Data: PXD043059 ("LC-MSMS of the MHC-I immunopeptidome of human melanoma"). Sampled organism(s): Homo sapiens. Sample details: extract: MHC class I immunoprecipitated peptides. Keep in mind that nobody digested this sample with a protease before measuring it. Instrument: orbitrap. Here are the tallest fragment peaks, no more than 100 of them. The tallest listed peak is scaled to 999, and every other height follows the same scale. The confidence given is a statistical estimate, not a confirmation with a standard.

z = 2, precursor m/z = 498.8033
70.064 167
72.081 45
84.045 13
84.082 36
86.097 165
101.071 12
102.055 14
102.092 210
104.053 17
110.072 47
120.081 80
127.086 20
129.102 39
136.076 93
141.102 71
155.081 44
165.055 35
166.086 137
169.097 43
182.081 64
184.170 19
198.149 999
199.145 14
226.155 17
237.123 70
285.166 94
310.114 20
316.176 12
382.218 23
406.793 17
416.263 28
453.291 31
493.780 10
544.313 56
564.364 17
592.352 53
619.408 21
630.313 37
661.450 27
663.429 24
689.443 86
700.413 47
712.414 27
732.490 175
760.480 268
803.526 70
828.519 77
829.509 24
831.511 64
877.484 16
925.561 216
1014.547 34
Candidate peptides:
1. APKRPPLAF, probability 99%
Mods: none
Monoisotopic mass: 995.5916 Da
Precursor error: +0.4 ppm
Matched intensity: 45%
Bonds covered: 6 of 8
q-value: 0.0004
Neutral mass: 995.592 Da
Order not fixed by the main ion series: P5-L7
Annotation: 70.064 is immonium P, 84.082 is immonium K-NH3, 86.097 is immonium L/I, 120.081 is immonium F, 141.102 is a2, 166.086 is y1, 169.097 is b2, 237.123 is y2, 416.263 is b8^2+, 453.291 is b4, 544.313 is y5, 689.443 is internal-PKRPPL, 700.413 is y6, 732.490 is a7, 760.480 is b7, 803.526 is a8, 831.511 is b8, 925.561 is y8